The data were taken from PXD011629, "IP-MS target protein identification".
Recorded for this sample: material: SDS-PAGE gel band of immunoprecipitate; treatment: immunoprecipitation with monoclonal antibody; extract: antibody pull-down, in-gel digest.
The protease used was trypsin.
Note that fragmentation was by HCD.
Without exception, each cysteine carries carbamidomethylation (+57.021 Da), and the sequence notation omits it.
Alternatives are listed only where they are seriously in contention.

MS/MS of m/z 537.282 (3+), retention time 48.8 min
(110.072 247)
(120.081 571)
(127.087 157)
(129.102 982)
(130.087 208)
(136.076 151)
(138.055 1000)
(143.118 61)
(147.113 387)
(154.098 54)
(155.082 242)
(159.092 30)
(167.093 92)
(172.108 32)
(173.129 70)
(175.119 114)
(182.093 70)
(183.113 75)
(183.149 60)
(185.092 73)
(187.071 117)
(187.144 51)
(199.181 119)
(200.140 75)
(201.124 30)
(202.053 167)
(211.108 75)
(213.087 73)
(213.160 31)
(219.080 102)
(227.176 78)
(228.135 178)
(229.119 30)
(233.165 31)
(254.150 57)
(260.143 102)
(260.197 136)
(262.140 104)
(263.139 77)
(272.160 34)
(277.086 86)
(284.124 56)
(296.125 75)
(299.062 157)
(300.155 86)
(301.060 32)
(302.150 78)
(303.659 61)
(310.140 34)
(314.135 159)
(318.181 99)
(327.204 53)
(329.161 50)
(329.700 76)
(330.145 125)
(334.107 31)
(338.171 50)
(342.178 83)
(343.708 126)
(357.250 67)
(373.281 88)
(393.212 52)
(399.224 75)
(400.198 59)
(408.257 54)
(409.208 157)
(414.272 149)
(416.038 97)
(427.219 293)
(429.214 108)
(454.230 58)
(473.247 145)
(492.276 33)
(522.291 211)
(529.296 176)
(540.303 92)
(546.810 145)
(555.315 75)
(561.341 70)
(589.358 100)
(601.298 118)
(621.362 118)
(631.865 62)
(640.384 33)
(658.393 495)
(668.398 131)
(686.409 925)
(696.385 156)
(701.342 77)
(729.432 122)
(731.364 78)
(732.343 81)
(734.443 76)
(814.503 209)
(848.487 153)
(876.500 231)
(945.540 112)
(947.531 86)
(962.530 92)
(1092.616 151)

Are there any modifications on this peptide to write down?
Reportable modification: yes; oxidation on M2.

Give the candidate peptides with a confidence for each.
AM[+15.9949]EGIFMKPSELLK - 99%

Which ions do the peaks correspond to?
ion	m/z
imm(F)	120.08
y1-H2O	129.10
y1-NH3	130.09
y1	147.11
b2-CH4SO	155.08
y3++	187.14
b2	219.08
y2	260.20
b3-CH4SO	284.12
internal-PSE-H2O	296.13
internal-EGI	300.16
internal-PSE	314.14
internal-GIF	318.18
internal-M[+15.9949]EG	334.11
y6++	343.71
y3	373.28
internal-PSEL	427.22
b5-CH4SO	454.23
internal-PSELL	540.30
y9++	546.81
y5	589.36
b6-CH4SO	601.30
y11++	631.87
y6-H2O	668.40
y6	686.41
y12++	696.39
b7-CH4SO	732.34
y7	814.50
y8	945.54
y9	1092.62

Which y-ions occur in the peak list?
y1, y2, y3, y5, y6, y7, y8, y9, y11 and y12.

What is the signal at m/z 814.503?
Peak m/z 814.503 -> y7: the last 7 residues (KPSELLK), charge 1+.

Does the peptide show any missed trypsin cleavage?
None were missed.